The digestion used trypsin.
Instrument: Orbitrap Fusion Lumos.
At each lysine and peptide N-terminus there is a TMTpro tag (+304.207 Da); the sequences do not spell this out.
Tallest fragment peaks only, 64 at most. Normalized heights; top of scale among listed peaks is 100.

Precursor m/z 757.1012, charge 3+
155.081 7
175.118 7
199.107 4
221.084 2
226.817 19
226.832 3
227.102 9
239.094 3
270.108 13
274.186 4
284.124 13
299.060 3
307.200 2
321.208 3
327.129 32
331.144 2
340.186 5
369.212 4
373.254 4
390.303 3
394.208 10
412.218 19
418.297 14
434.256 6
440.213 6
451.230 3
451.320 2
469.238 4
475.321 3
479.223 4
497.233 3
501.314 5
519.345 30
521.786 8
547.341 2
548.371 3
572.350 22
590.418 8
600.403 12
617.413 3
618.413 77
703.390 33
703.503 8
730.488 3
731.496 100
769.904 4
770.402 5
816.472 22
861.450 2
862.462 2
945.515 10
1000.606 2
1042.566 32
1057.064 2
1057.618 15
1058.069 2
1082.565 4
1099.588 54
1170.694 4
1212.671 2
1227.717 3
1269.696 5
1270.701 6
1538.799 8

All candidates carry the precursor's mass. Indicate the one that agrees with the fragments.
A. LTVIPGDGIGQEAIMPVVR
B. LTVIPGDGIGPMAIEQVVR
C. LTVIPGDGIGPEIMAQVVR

Selected: C, LTVIPGDGIGPEIMAQVVR. b and y ions matched in the spectrum: 18 for A, 20 for B and 22 for C.

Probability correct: 0.99
Peak labels: int. PG (155.081); y(1) (175.118); int. PE-CO (199.107); int. PE (227.102); int. PGD (270.108); y(2) (274.186); int. GPE (284.124); int. PGDG (327.129); int. MAQ (331.144); int. PEI (340.186); y(3) (373.254); a(1) (390.303); b(1) (418.297); int. PGDGI (440.213); int. PGDGIG (497.233); y(4) (501.314); b(2) (519.345); y(9)++ (521.786); y(5) (572.350); a(3) (590.418); b(3)-H2O (600.403); b(3) (618.413); y(6) (703.390); a(4) (703.503); b(4) (731.496); y(15)++ (769.904); y(15)++ isotope (770.402); y(7) (816.472); y(8) (945.515); y(9) (1042.566); b(8) (1057.618); y(10)-NH3 (1082.565); y(10) (1099.588); b(9) (1170.694); y(11) (1212.671); b(10) (1227.717); y(12) (1269.696); y(12) isotope (1270.701); y(15) (1538.799)